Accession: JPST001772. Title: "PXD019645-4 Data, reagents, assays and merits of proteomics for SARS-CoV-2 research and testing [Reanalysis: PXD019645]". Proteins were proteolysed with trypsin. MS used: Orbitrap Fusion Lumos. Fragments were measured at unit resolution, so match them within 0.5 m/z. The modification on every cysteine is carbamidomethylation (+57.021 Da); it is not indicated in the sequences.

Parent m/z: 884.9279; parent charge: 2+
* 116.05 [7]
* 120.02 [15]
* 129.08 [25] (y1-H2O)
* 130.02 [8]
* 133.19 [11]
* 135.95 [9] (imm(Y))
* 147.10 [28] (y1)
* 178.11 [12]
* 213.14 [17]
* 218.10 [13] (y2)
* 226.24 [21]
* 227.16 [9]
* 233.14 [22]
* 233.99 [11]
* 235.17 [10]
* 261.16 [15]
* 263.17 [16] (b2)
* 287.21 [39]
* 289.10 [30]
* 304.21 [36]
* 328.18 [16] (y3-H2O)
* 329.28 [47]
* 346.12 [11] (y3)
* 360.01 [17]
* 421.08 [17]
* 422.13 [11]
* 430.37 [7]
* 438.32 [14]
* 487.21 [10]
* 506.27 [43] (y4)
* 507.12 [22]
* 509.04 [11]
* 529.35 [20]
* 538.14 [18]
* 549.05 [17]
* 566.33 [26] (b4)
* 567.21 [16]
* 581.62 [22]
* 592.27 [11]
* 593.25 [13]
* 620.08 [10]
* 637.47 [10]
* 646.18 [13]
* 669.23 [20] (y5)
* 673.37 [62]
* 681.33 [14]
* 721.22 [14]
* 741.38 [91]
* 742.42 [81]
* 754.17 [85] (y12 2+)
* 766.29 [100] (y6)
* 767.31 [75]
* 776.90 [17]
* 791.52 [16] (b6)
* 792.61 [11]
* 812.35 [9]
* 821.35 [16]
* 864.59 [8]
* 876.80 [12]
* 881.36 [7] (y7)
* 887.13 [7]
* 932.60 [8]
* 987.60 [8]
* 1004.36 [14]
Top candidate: FDFRPKPDPYCQAK
Confidence: very strong
PTMs: only the fixed ones
Molecular formula: C81H117N21O22S
Calculated mass: 1767.8403 Da
Mass error: +0.5 ppm
Matched intensity: 29%
Bonds covered: 10 of 13
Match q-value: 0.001
Observed mass: 1767.841 Da
Residues the ladder does not order: F1-D2, F3-R4, P5-K6